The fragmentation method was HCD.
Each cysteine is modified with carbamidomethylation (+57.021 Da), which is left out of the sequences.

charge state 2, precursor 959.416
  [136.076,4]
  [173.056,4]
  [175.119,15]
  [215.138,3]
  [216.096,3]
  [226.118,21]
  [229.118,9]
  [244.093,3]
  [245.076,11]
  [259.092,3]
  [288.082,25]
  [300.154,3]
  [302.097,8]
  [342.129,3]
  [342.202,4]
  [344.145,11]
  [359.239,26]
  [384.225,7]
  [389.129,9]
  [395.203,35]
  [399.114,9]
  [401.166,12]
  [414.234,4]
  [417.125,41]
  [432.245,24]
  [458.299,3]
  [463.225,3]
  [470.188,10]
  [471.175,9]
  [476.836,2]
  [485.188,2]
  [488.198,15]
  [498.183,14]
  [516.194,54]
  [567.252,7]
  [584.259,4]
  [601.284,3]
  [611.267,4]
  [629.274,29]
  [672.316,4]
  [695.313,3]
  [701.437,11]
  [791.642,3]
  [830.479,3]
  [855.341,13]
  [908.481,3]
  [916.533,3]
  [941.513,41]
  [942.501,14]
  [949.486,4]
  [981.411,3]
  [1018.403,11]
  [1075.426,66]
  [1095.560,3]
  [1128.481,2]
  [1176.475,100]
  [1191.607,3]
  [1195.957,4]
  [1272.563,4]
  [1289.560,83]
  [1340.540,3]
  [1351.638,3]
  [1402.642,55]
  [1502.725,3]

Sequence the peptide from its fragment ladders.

Precursor m/z 959.416, charge 2+, neutral mass 1916.817 Da.

With water plus a proton (19.018) as the starting point, the y ladder from the C-terminus reads:
y1 175.119: +156.101 = R
y3 395.203: +220.084 = a gap that may be G + Y (this step gives no order)
y5 567.252: +172.049 = a gap that may be D + G (this step gives no order)
y6 695.313: +128.061 = Q
y7 855.341: +160.028 = C(+57.02)
y8 1018.403: +163.062 = Y
y9 1075.426: +57.023 = G
y10 1176.475: +101.049 = T
y11 1289.560: +113.085 = L/I
y12 1402.642: +113.082 = L/I
Beyond the last y ion, up to the whole peptide (MH+): 515.18 = a gap, not read here

b series, read from the N-terminus, starting from a proton (1.007):
b2 173.056: +172.049 = a gap that may be D + G (this step gives no order)
b3 288.082: +115.026 = D
b4 417.125: +129.043 = E
b5 516.194: +99.069 = V
b6 629.274: +113.080 = L/I

Partial sequence: {172.049}DEVLLTGYCQ{172.049}{220.084}R. Leu and Ile weigh the same, so both are written L.

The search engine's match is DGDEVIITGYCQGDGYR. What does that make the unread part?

172.049 = DG (calculated 172.048)
172.049 = GD (calculated 172.048)
220.084 = GY (calculated 220.085)
The whole peptide comes to 1916.821 Da, against 1916.817 measured.

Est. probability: 99%
Identified fragments:
| m/z | ion |
|---|---|
| 175.119 | y1 |
| 395.203 | y3 |
| 567.252 | y5 |
| 695.313 | y6 |
| 855.341 | y7 |
| 1018.403 | y8 |
| 1075.426 | y9 |
| 1176.475 | y10 |
| 1289.560 | y11 |
| 1402.642 | y12 |
| 173.056 | b2 |
| 288.082 | b3 |
| 417.125 | b4 |
| 516.194 | b5 |
| 629.274 | b6 |
| 399.114 | b4-H2O |
| 498.183 | b5-H2O |
| 611.267 | b6-H2O |
| 389.129 | a4 |
| 488.198 | a5 |
| 601.284 | a6 |
| 215.138 | int(IT) |
| 229.118 | int(EV) |
| 245.076 | int(DE) |
| 302.097 | int(GDE) |
| 342.202 | int(EVI) |
| 344.145 | int(DEV) |
| 401.166 | int(GDEV) |
| 136.076 | immonium Y |